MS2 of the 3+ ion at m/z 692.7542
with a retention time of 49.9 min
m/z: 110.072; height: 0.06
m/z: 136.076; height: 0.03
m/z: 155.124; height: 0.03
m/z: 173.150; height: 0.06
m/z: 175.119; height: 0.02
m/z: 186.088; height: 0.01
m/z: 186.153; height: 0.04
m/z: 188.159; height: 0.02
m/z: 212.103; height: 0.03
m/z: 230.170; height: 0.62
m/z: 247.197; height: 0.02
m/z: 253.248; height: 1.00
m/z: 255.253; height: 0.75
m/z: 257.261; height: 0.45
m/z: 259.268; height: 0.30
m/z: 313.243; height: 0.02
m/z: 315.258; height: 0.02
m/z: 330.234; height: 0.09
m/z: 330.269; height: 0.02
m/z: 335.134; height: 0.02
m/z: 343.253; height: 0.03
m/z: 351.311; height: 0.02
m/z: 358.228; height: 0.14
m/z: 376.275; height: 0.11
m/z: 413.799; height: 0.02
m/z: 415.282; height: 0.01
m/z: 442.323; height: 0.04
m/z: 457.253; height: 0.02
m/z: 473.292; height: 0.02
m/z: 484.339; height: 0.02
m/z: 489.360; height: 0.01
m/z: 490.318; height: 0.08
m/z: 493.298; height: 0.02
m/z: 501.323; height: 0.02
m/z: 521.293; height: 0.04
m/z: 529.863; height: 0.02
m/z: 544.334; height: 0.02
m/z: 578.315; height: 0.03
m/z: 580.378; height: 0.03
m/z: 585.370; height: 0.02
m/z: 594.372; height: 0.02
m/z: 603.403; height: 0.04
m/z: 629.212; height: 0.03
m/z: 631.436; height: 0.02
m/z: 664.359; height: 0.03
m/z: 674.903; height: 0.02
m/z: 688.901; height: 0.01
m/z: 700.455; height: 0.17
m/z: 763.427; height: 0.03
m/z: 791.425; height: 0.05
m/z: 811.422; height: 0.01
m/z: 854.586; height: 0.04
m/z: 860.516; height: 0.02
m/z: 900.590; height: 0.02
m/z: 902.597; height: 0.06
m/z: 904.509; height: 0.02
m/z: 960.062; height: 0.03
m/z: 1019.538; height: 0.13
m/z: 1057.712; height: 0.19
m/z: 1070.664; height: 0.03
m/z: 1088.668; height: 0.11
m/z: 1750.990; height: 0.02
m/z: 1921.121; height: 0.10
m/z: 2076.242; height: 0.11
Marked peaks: y1 +K(+229.16) = 376.275 | y2 +N = 490.318 | y3 +L = 603.403 | y4 +P = 700.455 | y5 +K(+229.16) = 1057.712 | b1 +(+229.16)-Q = 358.228 | b2 +Y = 521.293 | b3 +G = 578.315 | b5 +NV = 791.425 | b6 +L = 904.509 | b7 +D = 1019.538 | b8(2+) +K(+229.16) = 688.901 | y2-NH3 = 473.292 | a1 = 330.234 | a2 = 493.298 | a5 = 763.427 | precursor = 2076.242 | internal YGN = 335.134 | imm(Y) = 136.076 | tag ion = 230.170
Sequences that fit: {"(+229.16)-QYGNVLDK(+229.16)PLNK(+229.16)": "99%"}
Mods: a TMT 6/10/11-plex tag on the N-terminus, a TMT 6/10/11-plex tag on K8 and a TMT 6/10/11-plex tag on K12
Monoisotopic mass: 2075.2348 Da
Precursor error: +2.9 ppm
Matched intensity: 35%
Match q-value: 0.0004
Protein's organism: Pisum sativum

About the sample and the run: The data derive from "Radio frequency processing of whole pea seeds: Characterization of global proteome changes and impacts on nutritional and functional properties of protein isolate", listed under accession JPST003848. Organism of origin: Lathyrus oleraceus subsp. oleraceus. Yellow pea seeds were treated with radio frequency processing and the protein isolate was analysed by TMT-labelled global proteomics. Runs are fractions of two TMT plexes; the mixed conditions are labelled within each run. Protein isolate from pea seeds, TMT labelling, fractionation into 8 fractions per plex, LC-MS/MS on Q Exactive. Conditions of this sample: material: seed protein isolate. Proteolysis: trypsin. Spectrometer: Q Exactive.